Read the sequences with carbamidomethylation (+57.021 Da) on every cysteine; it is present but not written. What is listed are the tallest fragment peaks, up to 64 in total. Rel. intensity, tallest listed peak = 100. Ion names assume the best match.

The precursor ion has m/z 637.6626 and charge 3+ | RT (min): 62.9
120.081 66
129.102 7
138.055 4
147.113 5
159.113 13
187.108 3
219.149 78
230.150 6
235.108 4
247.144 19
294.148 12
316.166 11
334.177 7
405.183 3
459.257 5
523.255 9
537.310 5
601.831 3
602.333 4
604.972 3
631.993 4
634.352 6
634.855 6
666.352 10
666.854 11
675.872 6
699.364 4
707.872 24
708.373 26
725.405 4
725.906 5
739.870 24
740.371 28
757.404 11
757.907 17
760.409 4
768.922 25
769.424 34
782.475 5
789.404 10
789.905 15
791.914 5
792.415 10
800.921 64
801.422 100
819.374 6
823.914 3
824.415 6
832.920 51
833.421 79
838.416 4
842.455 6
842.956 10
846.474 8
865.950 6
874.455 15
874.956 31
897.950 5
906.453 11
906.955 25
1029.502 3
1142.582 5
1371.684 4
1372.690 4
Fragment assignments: y(1) +K (147.113) | y(2) +M(ox) (294.148) | y(4) +TQ (523.255) | y(7) +PLL (846.474) | y(9)++ +AR (537.310) | y(10)++ +E (601.831) | y(11)++ +E (666.352) | y(12)++ +M(ox) (739.870) | y(13)++ +V (789.404) | y(14)++ +S (832.920) | y(15)++ +F (906.453) | b(2) +VF (247.144) | b(3) +S (334.177) | y(1)-H2O (129.102) | y(2)-CH4SO (230.150) | y(3)-NH3 (405.183) | y(4)-CH4SO (459.257) | y(7)-CH4SO (782.475) | y(11)-CH4SO++ (634.352) | y(12)-CH4SO++ (707.872) | y(13)-CH4SO++ (757.404) | y(14)-CH4SO++ (800.921) | y(14)-H2O++ (823.914) | y(14)-NH3++ (824.415) | y(15)-CH4SO++ (874.455) | b(3)-H2O (316.166) | b(12)-NH3 (1371.684) | a(2) (219.149) | internal SV-CO (159.113) | internal SV (187.108) | internal FS (235.108) | imm F (120.081) | y(10)++ 13C (602.333) | y(11)-CH4SO++ 13C (634.855) | y(11)++ 13C (666.854) | y(12)-CH4SO++ 13C (708.373) | y(12)++ 13C (740.371) | y(13)-CH4SO++ 13C (757.907) | y(13)++ 13C (789.905) | y(14)-CH4SO++ 13C (801.422) | y(14)++ 13C (833.421) | y(15)-CH4SO++ 13C (874.956) | b(12)-NH3 13C (1372.690)
Ranking:
#1 VFSVM(ox)EEARPLLTQM(ox)K - 0.99
Explained intensity: 82%
Bond coverage: 11 of 15
Protein: Protein TRIGALACTOSYLDIACYLGLYCEROL 2 (KIW84_020685, A0A9D5B2Y1)
Organism: Pisum sativum
Measured neutral mass: 1909.966 Da
Order not shown by the fragments: A8-R9, P10-L12, T13-Q14

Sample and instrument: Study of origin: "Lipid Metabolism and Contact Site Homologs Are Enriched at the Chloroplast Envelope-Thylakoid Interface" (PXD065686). The sample was prepared from Lathyrus oleraceus. Conditions of this sample: material: chloroplast membrane fraction; extract: sucrose gradient membrane fraction, in-gel tryptic digest. Proteins were digested with trypsin. Acquired on Orbitrap Eclipse.